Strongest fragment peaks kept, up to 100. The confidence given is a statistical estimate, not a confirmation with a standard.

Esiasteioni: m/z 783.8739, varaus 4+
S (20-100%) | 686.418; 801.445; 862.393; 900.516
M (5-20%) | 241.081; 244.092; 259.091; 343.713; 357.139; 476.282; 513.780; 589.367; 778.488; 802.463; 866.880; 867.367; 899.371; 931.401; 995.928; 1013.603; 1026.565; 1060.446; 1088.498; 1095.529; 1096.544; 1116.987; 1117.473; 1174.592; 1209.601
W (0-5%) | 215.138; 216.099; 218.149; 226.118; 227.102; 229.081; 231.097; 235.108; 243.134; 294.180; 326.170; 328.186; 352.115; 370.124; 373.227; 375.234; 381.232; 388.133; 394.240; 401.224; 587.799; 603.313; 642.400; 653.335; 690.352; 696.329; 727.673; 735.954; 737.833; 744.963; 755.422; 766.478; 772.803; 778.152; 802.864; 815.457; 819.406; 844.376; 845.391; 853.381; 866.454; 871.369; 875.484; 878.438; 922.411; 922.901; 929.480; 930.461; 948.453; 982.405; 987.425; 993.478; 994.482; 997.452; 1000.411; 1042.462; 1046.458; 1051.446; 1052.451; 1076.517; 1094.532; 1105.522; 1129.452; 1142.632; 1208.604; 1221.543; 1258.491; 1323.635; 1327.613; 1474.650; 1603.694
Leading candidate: KMLTESGDPEKEEEEEEELVDPLTTVR 99%
Error: -1.2 ppm
Matched intensity: 65%
Residues the ladder does not order: K1-L3, T4-E5, G7-D8, P9-E10, K11-E13, T25-R27
Explained peaks: [(686.418, "y6"), (801.445, "y7"), (900.516, "y8"), (862.393, "b8"), (1060.446, "b18²⁺"), (476.282, "y4"), (343.713, "y6²⁺"), (931.401, "b16²⁺"), (259.091, "int. EE"), (995.928, "b17²⁺"), (241.081, "int. EE-H2O"), (589.367, "y5"), (866.880, "b15²⁺"), (1013.603, "y9"), (1088.498, "b10"), (357.139, "int. SGDP"), (1116.987, "b19²⁺"), (370.124, "int. EEE-H2O"), (375.234, "y3"), (215.138, "int. LT"), (603.313, "b5"), (388.133, "int. EEE"), (328.186, "int. LVD"), (922.901, "b16-NH3²⁺"), (922.411, "b16-H2O²⁺"), (373.227, "b3"), (1474.650, "b13"), (690.352, "b6"), (737.833, "b13²⁺"), (326.170, "int. DPL"), (1051.446, "b18-H2O²⁺"), (401.224, "y7²⁺"), (844.376, "b8-H2O"), (227.102, "int. PE"), (1327.613, "b12-H2O"), (243.134, "int. EL"), (1603.694, "b14"), (987.425, "b17-NH3²⁺"), (1142.632, "y10"), (231.097, "int. TE")]

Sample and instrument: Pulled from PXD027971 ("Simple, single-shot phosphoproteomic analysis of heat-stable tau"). The study covers Macaca mulatta and Rattus norvegicus. Sample details: material: dorsolateral prefrontal cortex; time: 25.3 years of age; age group: aged; extract: heat-stable fraction, total lysate (unenriched). The digesting enzyme was trypsin. Data were collected on Q Exactive.